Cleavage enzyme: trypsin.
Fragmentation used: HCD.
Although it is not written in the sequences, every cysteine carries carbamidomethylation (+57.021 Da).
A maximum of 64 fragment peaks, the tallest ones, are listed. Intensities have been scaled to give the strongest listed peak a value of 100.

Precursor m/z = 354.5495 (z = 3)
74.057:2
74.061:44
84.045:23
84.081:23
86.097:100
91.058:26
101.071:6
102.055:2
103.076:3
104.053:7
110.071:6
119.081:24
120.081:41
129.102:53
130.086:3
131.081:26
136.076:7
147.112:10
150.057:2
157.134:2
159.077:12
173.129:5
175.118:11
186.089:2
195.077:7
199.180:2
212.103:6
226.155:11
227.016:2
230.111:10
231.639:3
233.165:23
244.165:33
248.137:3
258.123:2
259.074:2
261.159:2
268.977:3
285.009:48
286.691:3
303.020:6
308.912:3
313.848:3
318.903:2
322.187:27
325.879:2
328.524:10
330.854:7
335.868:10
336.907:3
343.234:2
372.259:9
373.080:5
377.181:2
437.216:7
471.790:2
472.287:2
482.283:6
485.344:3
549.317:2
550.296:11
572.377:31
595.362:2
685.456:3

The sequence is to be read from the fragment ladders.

At charge 3+, a precursor m/z of 354.5495 gives a neutral mass of 1060.627 Da.

y fragments, read from the C-terminus, starting with one water and one proton (19.018):
y1 147.112: +128.094 = K
y2 244.165: +97.053 = P
y3 372.259: +128.094 = K
y4 485.344: +113.085 = L/I
y5 572.377: +87.033 = S
y6 685.456: +113.079 = L/I
From the last y ion up to MH+: 376.18 = residues not identified by this step

b ions in order from the N-terminus, measured from a proton (1.007):
b2 230.111: +229.104 = a gap (could be Q + T, in either order)
b3 377.181: +147.070 = F

That gives (229.104 Da)FLSLKPK; these steps do not settle the rest. Any L could be I.

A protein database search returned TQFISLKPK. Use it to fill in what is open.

229.104: TQ, 229.106 by calculation
Calculated mass 1060.628 Da; observed 1060.627 Da.

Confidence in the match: 99%
Labelled peaks:
74.06	y1 2+
84.05	imm(Q-NH3)
84.08	imm(K-NH3)
86.10	imm(L/I)
101.07	imm(Q)
120.08	imm(F)
129.10	y1-H2O
130.09	y1-NH3
147.11	y1
212.10	b2-H2O
226.16	y2-H2O
230.11	b2
233.17	int FI-CO
244.17	y2
261.16	int FI
286.69	y5 2+
343.23	y6 2+
372.26	y3
377.18	b3
471.79	y8-H2O 2+
472.29	y8-NH3 2+
485.34	y4
572.38	y5
685.46	y6